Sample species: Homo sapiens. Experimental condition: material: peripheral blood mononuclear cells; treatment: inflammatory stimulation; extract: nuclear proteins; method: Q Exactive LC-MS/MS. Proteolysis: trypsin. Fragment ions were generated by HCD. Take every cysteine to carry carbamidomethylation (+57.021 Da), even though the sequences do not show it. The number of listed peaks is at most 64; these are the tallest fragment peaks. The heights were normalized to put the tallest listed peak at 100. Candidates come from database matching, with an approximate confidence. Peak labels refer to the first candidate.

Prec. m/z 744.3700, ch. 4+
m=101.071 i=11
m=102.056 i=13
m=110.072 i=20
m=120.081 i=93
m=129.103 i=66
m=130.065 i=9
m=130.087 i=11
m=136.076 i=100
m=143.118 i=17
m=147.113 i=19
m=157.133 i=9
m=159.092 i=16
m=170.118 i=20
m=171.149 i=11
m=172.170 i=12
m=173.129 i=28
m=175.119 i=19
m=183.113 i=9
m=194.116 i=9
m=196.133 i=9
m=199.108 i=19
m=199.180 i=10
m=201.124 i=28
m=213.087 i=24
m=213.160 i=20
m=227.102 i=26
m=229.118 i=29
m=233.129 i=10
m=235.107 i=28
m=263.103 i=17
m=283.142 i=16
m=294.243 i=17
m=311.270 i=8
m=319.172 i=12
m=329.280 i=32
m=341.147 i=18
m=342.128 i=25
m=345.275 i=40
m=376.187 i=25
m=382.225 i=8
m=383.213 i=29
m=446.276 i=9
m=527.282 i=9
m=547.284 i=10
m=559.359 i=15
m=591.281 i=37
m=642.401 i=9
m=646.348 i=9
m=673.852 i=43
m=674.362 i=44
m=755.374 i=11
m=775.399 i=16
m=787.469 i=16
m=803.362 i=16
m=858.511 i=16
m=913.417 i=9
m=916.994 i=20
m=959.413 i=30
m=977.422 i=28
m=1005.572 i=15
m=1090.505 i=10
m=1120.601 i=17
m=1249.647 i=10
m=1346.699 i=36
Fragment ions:
  136.076 immonium Y
  120.081 immonium F
  129.103 y1-H2O
  673.852 y12++
  591.281 b5
  1346.699 y12
  959.413 b9-H2O
  977.422 b9
  376.187 internal IDF
  342.128 internal PED
  147.113 y1
  1120.601 y10
  858.511 y8
  803.362 b7
  787.469 y7
  1005.572 y9
  559.359 y5
  102.056 immonium E
  755.374 y13++
  130.087 y1-NH3
  1090.505 b10
  1249.647 y11
  446.276 y4
  527.282 b5-CH4SO
Top hit: KLM(+15.99)SDPDSSIIDFYPEDFAIDLNGKK, 90%
Mods: oxidation on M3
Elemental formula: C133H204N30O45S
Mass error: +6.4 ppm
Intensity explained: 49%
Bonds covered: 14 of 25
Species: Homo sapiens
Measured neutral mass: 2973.451 Da
Residues whose order the peaks leave open: K1-D5, P6-D7, I11-F13, I20-D21, N23-K25